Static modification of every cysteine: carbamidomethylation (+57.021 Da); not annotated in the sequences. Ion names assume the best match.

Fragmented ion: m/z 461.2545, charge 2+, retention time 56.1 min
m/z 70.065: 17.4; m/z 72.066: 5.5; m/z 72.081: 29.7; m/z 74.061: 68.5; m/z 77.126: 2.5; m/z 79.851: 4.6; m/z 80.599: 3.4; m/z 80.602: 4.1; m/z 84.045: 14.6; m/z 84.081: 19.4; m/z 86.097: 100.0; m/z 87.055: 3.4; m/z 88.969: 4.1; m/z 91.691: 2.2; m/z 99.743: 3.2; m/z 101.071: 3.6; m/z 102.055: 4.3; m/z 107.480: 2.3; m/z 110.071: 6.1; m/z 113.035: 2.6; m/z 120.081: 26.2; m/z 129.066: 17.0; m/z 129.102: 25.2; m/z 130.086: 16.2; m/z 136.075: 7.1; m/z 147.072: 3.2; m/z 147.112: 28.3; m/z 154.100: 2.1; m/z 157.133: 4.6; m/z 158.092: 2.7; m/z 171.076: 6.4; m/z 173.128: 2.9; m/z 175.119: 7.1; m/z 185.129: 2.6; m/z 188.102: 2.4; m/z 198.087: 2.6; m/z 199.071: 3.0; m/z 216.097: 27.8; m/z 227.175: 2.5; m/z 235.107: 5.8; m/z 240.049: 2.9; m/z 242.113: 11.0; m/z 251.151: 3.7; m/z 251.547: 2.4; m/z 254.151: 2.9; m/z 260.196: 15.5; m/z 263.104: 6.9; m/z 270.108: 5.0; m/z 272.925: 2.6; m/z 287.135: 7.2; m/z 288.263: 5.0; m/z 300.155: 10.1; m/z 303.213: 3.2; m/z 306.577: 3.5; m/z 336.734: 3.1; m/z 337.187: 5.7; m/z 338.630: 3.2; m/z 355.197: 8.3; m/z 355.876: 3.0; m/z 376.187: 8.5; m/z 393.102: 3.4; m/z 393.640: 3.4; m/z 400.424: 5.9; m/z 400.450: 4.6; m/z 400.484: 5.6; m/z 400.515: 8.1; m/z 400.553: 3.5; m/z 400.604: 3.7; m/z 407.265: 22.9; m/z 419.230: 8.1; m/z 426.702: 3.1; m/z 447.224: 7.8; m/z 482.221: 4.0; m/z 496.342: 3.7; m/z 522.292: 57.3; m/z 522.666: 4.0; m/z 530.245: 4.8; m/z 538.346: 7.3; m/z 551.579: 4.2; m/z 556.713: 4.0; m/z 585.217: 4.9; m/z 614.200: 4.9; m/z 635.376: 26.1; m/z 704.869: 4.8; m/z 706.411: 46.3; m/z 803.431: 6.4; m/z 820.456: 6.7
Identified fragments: y1 +K 147.112, y2 +L 260.196, y3 +F 407.265, y4 +D 522.292, y5 +L 635.376, y6 +A 706.411, y7 +N 820.456, b2 +TN 216.097, b3 +A 287.135, y1-H2O 129.102, y1-NH3 130.086, y7-NH3 803.431, b2-H2O 198.087, b2-NH3 199.071, b3-NH3 270.108, a1 74.061, a2 188.102, int AL-CO 157.133, int AL 185.129, int DF-CO 235.107, int DF 263.104, int ALD 300.155, int LDF 376.187, int ALDF 447.224, K-NH3 immonium 84.081, L/I immonium 86.097, N immonium 87.055, F immonium 120.081
Match: TNALDFLK (confidence 99%)
Modifications: none
Calculated monoisotopic mass: 920.4967 Da
Mass error: -2.5 ppm
Explained intensity: 64%
Protein match: Putative centaurin alpha (A0A3Q0KKI3)
Organism: Schistosoma mansoni
Measured neutral mass: 920.494 Da

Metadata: The material is from Schistosoma mansoni. The sample: material: esophageal fragment of adult worm; time: adult, 45 days after mouse infection. Protease: trypsin. Recorded on Q Exactive HF.